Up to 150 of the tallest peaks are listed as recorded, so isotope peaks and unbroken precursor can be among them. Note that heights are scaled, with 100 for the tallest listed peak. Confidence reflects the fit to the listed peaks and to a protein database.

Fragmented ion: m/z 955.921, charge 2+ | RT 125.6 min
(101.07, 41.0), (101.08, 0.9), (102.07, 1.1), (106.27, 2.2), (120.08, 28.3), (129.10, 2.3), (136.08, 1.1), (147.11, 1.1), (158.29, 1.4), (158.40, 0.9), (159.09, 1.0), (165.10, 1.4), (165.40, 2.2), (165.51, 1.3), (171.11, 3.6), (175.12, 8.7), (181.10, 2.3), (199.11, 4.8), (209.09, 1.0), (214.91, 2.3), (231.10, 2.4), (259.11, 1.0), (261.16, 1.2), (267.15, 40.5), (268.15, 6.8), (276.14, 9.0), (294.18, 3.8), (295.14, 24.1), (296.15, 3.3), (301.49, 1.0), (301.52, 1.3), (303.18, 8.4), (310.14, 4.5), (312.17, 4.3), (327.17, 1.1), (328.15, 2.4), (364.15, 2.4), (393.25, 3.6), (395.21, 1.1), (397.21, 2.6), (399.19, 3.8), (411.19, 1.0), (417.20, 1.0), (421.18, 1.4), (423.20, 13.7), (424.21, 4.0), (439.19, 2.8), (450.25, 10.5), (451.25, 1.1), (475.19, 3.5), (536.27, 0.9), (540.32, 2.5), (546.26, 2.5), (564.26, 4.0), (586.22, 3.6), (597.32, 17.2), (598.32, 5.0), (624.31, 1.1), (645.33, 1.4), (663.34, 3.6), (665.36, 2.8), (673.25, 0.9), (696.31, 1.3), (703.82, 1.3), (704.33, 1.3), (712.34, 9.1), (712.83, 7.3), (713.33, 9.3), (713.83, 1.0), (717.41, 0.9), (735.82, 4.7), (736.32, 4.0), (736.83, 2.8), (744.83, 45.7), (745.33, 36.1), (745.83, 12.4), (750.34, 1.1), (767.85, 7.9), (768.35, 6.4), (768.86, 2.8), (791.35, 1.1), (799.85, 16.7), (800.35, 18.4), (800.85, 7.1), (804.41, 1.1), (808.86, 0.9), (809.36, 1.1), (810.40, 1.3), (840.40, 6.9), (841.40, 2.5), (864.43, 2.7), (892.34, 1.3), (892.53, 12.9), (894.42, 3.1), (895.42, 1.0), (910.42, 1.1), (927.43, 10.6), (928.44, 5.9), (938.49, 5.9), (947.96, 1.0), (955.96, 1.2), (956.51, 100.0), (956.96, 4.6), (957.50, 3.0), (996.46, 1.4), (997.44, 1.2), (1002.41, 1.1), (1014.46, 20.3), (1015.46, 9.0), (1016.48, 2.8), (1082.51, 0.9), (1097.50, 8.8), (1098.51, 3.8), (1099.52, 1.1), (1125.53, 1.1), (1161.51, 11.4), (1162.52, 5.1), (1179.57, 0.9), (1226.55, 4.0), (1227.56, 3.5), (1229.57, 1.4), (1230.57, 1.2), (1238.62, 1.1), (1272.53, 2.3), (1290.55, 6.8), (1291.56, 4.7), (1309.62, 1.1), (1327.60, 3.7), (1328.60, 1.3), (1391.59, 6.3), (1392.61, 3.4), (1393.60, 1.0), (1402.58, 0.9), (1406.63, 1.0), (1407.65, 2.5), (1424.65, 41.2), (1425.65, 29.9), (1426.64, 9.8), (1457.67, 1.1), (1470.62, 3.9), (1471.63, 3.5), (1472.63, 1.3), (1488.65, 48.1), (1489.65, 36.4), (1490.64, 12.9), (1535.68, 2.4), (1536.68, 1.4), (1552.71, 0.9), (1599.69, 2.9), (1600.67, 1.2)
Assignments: [(1488.65, "y12"), (744.83, "y12(2+)"), (1424.65, "y12-CH4SO"), (101.07, "imm. Q"), (267.15, "a2"), (1489.65, "y12 isotope"), (745.33, "y12(2+) isotope"), (1425.65, "y12-CH4SO isotope"), (120.08, "imm. F"), (295.14, "b2"), (1014.46, "y8"), (800.35, "y13-H2O(2+) isotope"), (597.32, "y4"), (799.85, "y13-H2O(2+)"), (423.20, "b3"), (1490.64, "y12 2nd isotope"), (745.83, "y12(2+) 2nd isotope"), (1161.51, "y9"), (927.43, "y7"), (450.25, "y3"), (1426.64, "y12-CH4SO 2nd isotope"), (713.33, "y12-CH4SO(2+) isotope"), (712.34, "y5"), (276.14, "internal-FQ"), (1015.46, "y8 isotope"), (1097.50, "y9-CH4SO"), (175.12, "y1"), (303.18, "y2"), (712.83, "y12-CH4SO(2+)"), (800.85, "y13-H2O(2+) 2nd isotope"), (840.40, "y6"), (1290.55, "y10"), (268.15, "a2 isotope"), (1391.59, "y11"), (928.44, "y7 isotope"), (1162.52, "y9 isotope"), (598.32, "y4 isotope"), (199.11, "internal-PT"), (1291.56, "y10 isotope"), (735.82, "y12-H2O(2+)"), (310.14, "internal-PTE-H2O"), (736.32, "y12-H2O(2+) isotope"), (1226.55, "y10-CH4SO"), (424.21, "b3 isotope"), (1470.62, "y12-H2O"), (1098.51, "y9-CH4SO isotope"), (1327.60, "y11-CH4SO"), (171.11, "internal-PT-CO"), (1227.56, "y10-CH4SO isotope"), (1471.63, "y12-H2O isotope"), (296.15, "b2 isotope"), (1599.69, "y13-NH3"), (736.83, "y12-H2O(2+) 2nd isotope"), (841.40, "y6 isotope"), (231.10, "internal-TE"), (328.15, "internal-PTE"), (181.10, "internal-PT-H2O"), (1272.53, "y10-H2O"), (996.46, "y8-H2O"), (1328.60, "y11-CH4SO isotope"), (1472.63, "y12-H2O 2nd isotope"), (997.44, "y8-NH3"), (395.21, "a3"), (1099.52, "y9-CH4SO 2nd isotope"), (809.36, "y13(2+) isotope"), (451.25, "y3 isotope"), (102.07, "imm. Q isotope"), (750.34, "b6"), (713.83, "y12-CH4SO(2+) 2nd isotope"), (808.86, "y13(2+)"), (1552.71, "y13-CH4SO")]
Call: FFQPTEM(ox)SSQDFFQR (0.99)
Modifications: oxidation on M7; Elemental formula: C86H119N21O27S; Theoretical neutral mass: 1909.8305 Da; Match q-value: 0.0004

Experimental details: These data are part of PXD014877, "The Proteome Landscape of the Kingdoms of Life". A survey of the proteomes of about 100 taxonomically diverse organisms from all kingdoms of life (bacteria, archaea, protists, fungi, plants, animals), measured with one standardized workflow using a microstructured chromatography column. Eukaryotic digests were split into 8 high-pH reversed-phase fractions, while prokaryotes were measured as single runs. The data are used to compare proteome composition across species and to train peptide property prediction. Experimental condition: organism: Gallus gallus; fraction: high-pH fraction 7. Digestion enzyme: trypsin. Instrument and fragmentation method: Q Exactive, HCD.